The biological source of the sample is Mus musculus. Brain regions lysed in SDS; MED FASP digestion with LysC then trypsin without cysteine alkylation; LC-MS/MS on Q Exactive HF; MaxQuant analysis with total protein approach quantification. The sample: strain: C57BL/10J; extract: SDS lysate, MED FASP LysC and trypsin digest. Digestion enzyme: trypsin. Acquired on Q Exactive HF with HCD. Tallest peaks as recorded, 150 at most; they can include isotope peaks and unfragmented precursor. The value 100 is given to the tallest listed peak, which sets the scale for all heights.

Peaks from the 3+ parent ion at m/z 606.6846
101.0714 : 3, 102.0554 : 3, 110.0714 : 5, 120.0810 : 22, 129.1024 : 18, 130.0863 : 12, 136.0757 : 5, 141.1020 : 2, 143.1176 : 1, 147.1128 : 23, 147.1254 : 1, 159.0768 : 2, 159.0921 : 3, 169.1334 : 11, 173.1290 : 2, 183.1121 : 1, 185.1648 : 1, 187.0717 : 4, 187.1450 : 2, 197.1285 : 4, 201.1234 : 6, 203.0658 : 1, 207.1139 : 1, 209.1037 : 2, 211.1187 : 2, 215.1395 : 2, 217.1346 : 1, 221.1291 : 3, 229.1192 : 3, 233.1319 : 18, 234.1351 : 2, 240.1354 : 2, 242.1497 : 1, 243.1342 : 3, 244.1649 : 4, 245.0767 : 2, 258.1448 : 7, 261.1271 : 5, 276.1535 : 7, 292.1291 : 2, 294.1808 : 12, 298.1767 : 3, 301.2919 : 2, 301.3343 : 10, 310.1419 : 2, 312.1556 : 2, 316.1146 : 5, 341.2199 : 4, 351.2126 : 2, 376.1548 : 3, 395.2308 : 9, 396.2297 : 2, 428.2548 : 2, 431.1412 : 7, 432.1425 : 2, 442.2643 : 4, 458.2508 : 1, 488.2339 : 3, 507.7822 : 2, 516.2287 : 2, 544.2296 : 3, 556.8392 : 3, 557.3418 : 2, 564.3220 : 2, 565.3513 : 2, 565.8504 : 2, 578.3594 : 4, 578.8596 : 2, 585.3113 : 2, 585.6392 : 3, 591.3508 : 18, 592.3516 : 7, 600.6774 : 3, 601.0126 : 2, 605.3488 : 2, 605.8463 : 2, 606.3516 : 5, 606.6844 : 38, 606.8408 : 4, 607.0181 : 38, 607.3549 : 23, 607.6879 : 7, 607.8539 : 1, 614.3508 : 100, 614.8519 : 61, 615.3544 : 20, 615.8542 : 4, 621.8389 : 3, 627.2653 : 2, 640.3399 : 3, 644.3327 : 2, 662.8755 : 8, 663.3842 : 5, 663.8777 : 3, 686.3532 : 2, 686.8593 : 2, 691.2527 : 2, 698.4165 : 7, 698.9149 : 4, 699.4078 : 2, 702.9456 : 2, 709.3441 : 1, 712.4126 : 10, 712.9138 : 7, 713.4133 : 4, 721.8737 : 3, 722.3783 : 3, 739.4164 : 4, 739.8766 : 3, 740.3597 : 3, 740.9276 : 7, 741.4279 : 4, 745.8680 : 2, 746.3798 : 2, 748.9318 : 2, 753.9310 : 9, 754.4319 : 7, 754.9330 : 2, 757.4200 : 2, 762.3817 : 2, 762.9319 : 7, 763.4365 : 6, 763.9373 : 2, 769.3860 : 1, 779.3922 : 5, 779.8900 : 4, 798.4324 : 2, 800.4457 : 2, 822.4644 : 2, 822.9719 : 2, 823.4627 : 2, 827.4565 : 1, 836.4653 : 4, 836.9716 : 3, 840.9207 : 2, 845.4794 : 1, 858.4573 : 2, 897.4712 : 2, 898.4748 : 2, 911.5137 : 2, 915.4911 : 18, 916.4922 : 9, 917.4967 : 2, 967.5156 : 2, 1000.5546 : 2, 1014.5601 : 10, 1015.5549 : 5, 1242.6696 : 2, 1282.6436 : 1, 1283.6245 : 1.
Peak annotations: y1 +K 147.1128, y2 +F 294.1808, y3 +T 395.2308, y5 +PV 591.3508, b6++ 351.2126, b10++ 556.8392, b11++ +D 614.3508, b12++ +P 662.8755, b13++ +V 712.4126, b14++ +T 762.9319, b15++ +F 836.4653, y1-H2O 129.1024, y1-NH3 130.0863, b2-NH3 211.1187, b7-NH3 798.4324, b8-NH3 911.5137, b14-H2O++ 753.9310, b15-H2O++ 827.4565, parent-H2O+++ 600.6774, parent+++ 606.6844, int(AD-CO) 159.0768, int(PV-CO) 169.1334, int(VT-CO) 173.1290, int(VT-H2O) 183.1121, int(AD) 187.0717, int(PV) 197.1285, int(VT) 201.1234, int(PVT) 298.1767, int(DPV) 312.1556, int(NII) 341.2199, imm. F 120.0810, b10++ isotope 557.3418, y5 isotope 592.3516, parent-H2O+++ isotope 601.0126, parent+++ isotope 607.0181, parent+++ 2nd isotope 607.3549, parent+++ 3rd isotope 607.6879, b11++ isotope 614.8519, b11++ 2nd isotope 615.3544, b11++ 3rd isotope 615.8542, b13++ isotope 712.9138, b13++ 2nd isotope 713.4133, b14-H2O++ isotope 754.4319, b14-H2O++ 2nd isotope 754.9330, b14++ isotope 763.4365, b14++ 2nd isotope 763.9373, b15++ isotope 836.9716
Sequence: ARFGLRNIIADPVTFK
ID confidence: 90%
Mods: none; Precursor mass error: +0.4 ppm; Matched intensity: 62%; Bond coverage: 7 of 15